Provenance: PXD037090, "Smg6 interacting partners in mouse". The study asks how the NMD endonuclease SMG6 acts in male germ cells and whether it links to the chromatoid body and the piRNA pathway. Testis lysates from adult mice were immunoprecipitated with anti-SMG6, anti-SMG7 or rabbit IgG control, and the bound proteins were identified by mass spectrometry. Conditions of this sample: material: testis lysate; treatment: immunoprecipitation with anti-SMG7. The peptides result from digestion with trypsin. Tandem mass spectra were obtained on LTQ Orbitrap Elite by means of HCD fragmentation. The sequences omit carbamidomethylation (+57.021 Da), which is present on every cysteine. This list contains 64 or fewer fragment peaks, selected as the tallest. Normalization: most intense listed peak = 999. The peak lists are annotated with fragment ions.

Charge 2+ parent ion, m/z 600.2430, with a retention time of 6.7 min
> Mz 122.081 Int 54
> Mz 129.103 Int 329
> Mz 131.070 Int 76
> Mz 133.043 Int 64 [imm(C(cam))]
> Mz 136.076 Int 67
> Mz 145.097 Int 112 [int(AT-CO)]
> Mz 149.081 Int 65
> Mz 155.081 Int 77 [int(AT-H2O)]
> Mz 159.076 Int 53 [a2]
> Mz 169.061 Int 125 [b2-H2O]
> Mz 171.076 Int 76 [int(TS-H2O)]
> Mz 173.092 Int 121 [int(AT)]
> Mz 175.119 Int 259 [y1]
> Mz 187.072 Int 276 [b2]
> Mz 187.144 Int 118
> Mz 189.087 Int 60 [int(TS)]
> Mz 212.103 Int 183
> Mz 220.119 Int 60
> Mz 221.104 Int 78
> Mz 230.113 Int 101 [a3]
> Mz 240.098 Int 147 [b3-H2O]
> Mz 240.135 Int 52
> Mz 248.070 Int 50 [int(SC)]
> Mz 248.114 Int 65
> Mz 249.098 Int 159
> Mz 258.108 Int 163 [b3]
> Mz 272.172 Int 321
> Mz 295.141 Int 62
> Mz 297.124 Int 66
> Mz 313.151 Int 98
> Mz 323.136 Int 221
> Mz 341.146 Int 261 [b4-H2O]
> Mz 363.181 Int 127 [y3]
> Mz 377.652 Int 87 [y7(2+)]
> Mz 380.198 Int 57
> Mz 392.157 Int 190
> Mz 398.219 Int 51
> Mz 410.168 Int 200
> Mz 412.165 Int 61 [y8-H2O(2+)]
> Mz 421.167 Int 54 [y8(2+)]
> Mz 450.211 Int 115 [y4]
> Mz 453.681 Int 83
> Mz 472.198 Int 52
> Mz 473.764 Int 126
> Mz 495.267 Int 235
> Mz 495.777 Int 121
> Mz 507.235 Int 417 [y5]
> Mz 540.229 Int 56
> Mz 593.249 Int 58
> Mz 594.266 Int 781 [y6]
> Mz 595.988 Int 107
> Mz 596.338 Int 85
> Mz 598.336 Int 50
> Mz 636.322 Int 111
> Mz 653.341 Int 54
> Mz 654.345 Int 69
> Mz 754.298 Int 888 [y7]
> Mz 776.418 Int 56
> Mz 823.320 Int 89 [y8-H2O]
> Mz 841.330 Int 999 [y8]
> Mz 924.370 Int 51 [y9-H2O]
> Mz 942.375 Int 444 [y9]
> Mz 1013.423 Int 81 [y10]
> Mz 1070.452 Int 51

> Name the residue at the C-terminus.
Arginine, symbol R.

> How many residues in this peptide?
Its length is 12 residues.

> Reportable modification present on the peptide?
No reportable modification.

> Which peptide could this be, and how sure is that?
EGATSCSGSGMR (prob. 0.99)

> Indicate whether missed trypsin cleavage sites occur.
Count: 0.